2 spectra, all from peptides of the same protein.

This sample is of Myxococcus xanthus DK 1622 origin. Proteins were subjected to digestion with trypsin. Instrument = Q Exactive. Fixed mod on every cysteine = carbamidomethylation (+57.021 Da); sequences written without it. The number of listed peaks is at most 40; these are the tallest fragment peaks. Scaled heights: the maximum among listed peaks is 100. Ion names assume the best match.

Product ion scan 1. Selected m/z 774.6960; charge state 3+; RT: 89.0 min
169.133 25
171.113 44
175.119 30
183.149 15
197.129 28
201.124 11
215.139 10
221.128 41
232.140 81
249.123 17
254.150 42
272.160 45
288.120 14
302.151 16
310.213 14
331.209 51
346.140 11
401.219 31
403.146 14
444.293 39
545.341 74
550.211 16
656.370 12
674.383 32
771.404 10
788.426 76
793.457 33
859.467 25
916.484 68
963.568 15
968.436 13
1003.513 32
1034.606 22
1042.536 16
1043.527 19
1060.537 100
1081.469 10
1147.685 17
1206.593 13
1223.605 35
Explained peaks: 175.119 [y1] | 232.140 [y2] | 331.209 [y3] | 444.293 [y4] | 545.341 [y5] | 674.383 [y6] | 788.426 [y7] | 859.467 [y8] | 916.484 [y9] | 1003.513 [y10] | 1060.537 [y11] | 1223.605 [y12] | 171.113 [b2] | 272.160 [b3] | 968.436 [b9] | 656.370 [y6-H2O] | 771.404 [y7-NH3] | 1042.536 [y11-H2O] | 254.150 [b3-H2O] | 401.219 [b4-H2O] | 1081.469 [b10-H2O] | 197.129 [internal IT-H2O] | 215.139 [internal IT] | 221.128 [internal TF-CO] | 249.123 [internal TF] | 288.120 [internal DTA] | 403.146 [internal DTAD]
Potential peptides:
  GITFFDTADMYGSGANETLVGR - 99%

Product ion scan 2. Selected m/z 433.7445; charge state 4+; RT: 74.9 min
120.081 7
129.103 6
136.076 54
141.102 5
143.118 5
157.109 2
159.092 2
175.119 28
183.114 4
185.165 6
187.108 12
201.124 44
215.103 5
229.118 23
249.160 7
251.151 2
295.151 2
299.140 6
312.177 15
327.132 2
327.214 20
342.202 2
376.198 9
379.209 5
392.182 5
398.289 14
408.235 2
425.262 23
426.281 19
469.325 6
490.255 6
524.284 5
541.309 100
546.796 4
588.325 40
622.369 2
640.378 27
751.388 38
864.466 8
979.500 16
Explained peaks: 175.119 [y1] | 312.177 [y2] | 425.262 [y3] | 588.325 [y4] | 751.388 [y5] | 376.198 [y5^2] | 864.466 [y6] | 979.500 [y7] | 490.255 [y7^2] | 546.796 [y8^2] | 327.214 [b3] | 426.281 [b4] | 541.309 [b5] | 640.378 [b6] | 157.109 [y1-H2O] | 295.151 [y2-NH3] | 408.235 [y3-NH3] | 524.284 [b5-NH3] | 622.369 [b6-H2O] | 398.289 [a4] | 187.108 [internal VD-CO] | 201.124 [internal ID-CO] | 215.103 [internal VD] | 229.118 [internal ID] | 251.151 [internal LH] | 299.140 [internal YY-CO] | 327.132 [internal YY] | 342.202 [internal IDL] | 392.182 [internal DLY] | 136.076 [imm. Y]
Potential peptides:
  RLGVDVIDLYYLHR - 99%

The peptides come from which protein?
Oxidoreductase, aldo/keto reductase family (MXAN_0303, Q1DFJ0).

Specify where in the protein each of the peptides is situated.
GITFFDTADMYGSGANETLVGR (46-67), RLGVDVIDLYYLHR (113-126).

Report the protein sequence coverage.
Coverage = 36/336 residues = 11%.